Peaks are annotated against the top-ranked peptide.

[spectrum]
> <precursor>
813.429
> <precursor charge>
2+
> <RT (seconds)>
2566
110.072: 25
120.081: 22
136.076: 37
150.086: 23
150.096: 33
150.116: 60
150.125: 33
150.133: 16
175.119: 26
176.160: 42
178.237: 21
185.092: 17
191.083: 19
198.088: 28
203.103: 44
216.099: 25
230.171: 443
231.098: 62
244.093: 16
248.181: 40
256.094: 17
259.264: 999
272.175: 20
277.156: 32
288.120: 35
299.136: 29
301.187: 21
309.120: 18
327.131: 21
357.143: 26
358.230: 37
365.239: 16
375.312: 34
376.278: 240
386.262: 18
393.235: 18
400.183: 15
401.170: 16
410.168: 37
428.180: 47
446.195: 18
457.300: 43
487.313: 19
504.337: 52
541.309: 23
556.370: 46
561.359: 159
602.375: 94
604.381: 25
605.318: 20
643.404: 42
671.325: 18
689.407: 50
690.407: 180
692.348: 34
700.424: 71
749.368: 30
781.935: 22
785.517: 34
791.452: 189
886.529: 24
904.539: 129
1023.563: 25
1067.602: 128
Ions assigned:
- y1, 376.278
- y2, 504.337
- y3, 561.359
- y4, 690.407
- y5, 791.452
- y6, 904.539
- y7, 1067.602
- b2, 231.098
- b3, 288.120
- b5, 446.195
- y2-NH3, 487.313
- y6-H2O, 886.529
- b4-H2O, 357.143
- b5-H2O, 428.180
- a2, 203.103
- int. GSA-H2O, 198.088
- int. GSA, 216.099
- imm(Y), 136.076
- tag ion, 230.171
Suggested sequence: TEGSAIYLTEGQK(+229.16)
ID confidence: firm
PTMs: a TMT 6/10/11-plex tag on K13 | Source protein: D-alanyl-D-alanine carboxypeptidase DacB (dacB, P35150) | Residues: 89-101 | Order not fixed by the main ion series: T1-E2, S4-A5

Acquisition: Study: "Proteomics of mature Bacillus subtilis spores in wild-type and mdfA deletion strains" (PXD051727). The specimen is from Bacillus subtilis PY79. Experimental condition: strain: PY79; material: mature spores; extract: high pH reversed-phase peptide fraction; fraction: 3. Peptides were produced with trypsin as the protease. The measurements were made on Orbitrap Fusion.